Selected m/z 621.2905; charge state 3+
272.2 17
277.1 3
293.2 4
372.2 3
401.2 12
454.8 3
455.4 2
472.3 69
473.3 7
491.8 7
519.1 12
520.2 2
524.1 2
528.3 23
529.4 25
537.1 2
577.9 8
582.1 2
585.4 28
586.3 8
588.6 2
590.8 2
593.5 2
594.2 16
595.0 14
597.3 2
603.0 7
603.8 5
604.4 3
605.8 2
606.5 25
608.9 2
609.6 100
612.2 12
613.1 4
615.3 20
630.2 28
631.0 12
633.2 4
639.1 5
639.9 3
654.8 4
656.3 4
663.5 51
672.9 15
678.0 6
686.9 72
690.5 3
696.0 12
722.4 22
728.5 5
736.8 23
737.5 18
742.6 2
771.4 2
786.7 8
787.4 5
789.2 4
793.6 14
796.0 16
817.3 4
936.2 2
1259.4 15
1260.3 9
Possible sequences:
#1 EFIM[+15.9949]NGVM[+15.9949]HDAIAEPR - almost certain, 99%
Modifications: oxidation on M4 and oxidation on M8
Formula: C79H124N22O26S2
Theoretical neutral mass: 1860.8499 Da
Mass error: -0.1 ppm
Share of listed intensity explained: 63%
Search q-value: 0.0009
From protein: Polyribonucleotide nucleotidyltransferase (pnp, A0A1M6CEG3)
Position in protein: 533-548
Species: Butyrivibrio fibrisolvens
Observed mass: 1860.850 Da
Order taken from the database: E1-F2, P15-R16
Explained peaks: 272.2 -> y2+, 277.1 -> b2+, 293.2 -> y5++, 372.2 -> b3-H2O+, 401.2 -> y3+, 454.8 -> y8++, 472.3 -> y4+, 473.3 -> y4+ isotope, 491.8 -> y13+++, 528.3 -> y9++, 529.4 -> y14+++, 577.9 -> y10++, 585.4 -> y5+, 586.3 -> y5+ isotope, 603.8 -> b10++, 606.5 -> y11++, 615.3 -> parent-H2O+++, 630.2 -> b11-H2O++, 633.2 -> b5-H2O+, 656.3 -> y6+, 663.5 -> y12++, 686.9 -> b12-H2O++, 690.5 -> b6-H2O+, 696.0 -> b12++, 722.4 -> b13-H2O++, 736.8 -> y13++, 771.4 -> y7+, 793.6 -> y14++, 796.0 -> b14++

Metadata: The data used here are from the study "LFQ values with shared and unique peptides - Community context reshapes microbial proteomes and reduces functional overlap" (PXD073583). Sample details: medium: YCFA medium. Proteolytic enzyme: trypsin. Peptides were fragmented with CID. Fragment masses are of low resolution, good to about 0.5 m/z.